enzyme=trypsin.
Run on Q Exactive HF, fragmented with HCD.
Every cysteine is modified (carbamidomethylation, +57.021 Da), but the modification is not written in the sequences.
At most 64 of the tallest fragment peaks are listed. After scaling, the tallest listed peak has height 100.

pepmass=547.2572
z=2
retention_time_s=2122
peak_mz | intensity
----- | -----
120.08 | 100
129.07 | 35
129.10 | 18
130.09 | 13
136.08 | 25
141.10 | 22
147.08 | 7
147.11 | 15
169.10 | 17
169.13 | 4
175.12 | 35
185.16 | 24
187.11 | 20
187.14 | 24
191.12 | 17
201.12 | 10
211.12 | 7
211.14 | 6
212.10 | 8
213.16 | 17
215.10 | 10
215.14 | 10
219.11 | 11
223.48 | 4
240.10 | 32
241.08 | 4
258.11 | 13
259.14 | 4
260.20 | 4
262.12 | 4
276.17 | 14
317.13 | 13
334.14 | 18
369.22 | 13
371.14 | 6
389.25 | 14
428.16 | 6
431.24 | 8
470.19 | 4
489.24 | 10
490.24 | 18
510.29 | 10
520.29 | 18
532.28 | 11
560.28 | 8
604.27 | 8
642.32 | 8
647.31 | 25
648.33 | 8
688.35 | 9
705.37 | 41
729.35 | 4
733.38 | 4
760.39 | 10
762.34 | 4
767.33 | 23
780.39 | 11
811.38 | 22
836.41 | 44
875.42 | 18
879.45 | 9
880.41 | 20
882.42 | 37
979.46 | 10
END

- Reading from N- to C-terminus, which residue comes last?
  The residue is arginine (R).

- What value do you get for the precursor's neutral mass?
  1092.500 Da, where the mass equals 2 times (m/z − 1.00728).

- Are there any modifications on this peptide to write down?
  Nope.

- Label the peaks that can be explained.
  y1 at 175.12, y2 at 276.17, y3 at 389.25, y4 at 520.29, y6 at 705.37, y7 at 836.41, b2 at 258.11, y2-NH3 at 259.14, y6-NH3 at 688.35, b2-H2O at 240.10, b2-NH3 at 241.08, b3-H2O at 371.14, b4-H2O at 428.16, internal QMG at 317.13

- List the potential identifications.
  * EQMGQMLTR (secure, 99%)
Likely co-fragmented peptide: ARPTTDSFDDYPPR, charge 3, m/z 546.59; its peaks: y3 at 369.22, y4 at 532.28, b6 at 642.32, y5 at 647.31